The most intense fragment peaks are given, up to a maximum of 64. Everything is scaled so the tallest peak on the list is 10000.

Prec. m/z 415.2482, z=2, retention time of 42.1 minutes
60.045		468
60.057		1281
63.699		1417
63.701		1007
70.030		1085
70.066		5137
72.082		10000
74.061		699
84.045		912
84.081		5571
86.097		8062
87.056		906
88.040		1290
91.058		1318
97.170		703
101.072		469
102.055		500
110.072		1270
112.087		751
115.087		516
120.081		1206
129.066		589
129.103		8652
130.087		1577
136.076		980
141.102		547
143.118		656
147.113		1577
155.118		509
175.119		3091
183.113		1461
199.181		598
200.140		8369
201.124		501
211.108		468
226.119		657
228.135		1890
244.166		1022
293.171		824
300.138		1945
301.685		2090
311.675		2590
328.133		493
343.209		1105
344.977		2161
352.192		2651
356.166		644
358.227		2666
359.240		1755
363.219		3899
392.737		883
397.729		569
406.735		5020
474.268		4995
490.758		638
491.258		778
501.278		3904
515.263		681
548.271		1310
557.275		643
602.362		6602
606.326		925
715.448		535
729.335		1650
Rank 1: NLKDLAR (high)
PTMs: none
Mass error: +0.1 ppm
Cleavages seen: 5 of 6
From protein: Midasin (Dmel\CG13185, A8DYB0)
Taxon: Drosophila melanogaster
Precursor neutral mass: 828.482 Da
Fragment matches: 175.119 y1 | 359.240 y3 | 474.268 y4 | 602.362 y5 | 301.685 y5 2+ | 715.448 y6 | 358.227 y6 2+ | 228.135 b2 | 293.171 y5-NH3 2+ | 211.108 b2-NH3 | 87.056 a1 | 200.140 a2 | 406.735 parent-NH3 2+ | 84.081 immonium K-NH3 | 86.097 immonium L/I | 88.040 immonium D | 112.087 immonium R-NH3

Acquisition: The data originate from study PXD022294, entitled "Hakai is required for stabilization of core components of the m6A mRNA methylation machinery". The sample was prepared from Drosophila melanogaster. Experimental condition: strain: S2R+; material: cells; genotype: control knockdown (lacZ dsRNA). The protease used was trypsin. MS instrument: Q Exactive Plus | fragmentation: HCD.